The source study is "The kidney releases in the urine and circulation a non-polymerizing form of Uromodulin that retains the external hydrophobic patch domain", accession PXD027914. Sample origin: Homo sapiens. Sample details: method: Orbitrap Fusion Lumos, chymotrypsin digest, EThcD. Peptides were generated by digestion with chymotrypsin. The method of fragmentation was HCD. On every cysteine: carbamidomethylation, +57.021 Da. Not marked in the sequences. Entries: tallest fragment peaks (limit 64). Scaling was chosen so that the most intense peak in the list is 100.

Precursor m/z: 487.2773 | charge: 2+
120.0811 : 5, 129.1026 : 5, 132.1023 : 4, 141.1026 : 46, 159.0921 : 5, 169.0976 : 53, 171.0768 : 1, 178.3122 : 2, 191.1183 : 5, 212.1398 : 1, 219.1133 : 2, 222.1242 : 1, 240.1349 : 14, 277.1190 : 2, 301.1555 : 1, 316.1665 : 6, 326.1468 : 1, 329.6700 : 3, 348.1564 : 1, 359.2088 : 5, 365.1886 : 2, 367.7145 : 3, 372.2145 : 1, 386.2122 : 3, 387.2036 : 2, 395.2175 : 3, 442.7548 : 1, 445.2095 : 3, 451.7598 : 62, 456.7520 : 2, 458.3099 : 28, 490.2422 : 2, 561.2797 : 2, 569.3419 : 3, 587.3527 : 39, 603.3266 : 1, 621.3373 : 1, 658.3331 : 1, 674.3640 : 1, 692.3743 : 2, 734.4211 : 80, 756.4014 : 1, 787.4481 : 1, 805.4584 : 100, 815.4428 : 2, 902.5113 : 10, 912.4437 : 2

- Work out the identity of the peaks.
  132.1023 is y(1), 458.3099 is y(4), 587.3527 is y(5), 734.4211 is y(6), 367.7145 is y(6)^2+, 805.4584 is y(7), 902.5113 is y(8), 451.7598 is y(8)^2+, 169.0976 is b(2), 240.1349 is b(3), 387.2036 is b(4), 365.1886 is b(7)^2+, 569.3419 is y(5)-18, 787.4481 is y(7)-18, 442.7548 is y(8)-18^2+, 222.1242 is b(3)-18, 141.1026 is a(2), 212.1398 is a(3), 359.2088 is a(4), 191.1183 is internal AF-28, 219.1133 is internal AF, 277.1190 is internal FE, 316.1665 is internal PAF, 348.1564 is internal AFE, 445.2095 is internal PAFE, 490.2422 is internal FEGR, 658.3331 is internal PAFEGR, 120.0811 is immonium F

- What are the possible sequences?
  {"APAFEGRIL": "very high"}